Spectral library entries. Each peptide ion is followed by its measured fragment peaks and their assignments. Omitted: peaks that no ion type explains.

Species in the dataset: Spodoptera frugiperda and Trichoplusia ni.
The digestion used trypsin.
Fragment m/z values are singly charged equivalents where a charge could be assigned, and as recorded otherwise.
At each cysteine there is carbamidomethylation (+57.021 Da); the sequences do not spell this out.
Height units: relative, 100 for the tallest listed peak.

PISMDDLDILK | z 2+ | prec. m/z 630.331
129.102 25 y1-H2O
130.086 15 y1-NH3
147.113 24 y1
183.149 100 a2
211.144 20 b2
260.197 12 y2
298.176 11 b3
344.146 8 int DDL
373.280 8 y3
449.133 7 int SMDD
459.173 11 int DDLD
1049.519 23 y9
Probability correct: 99%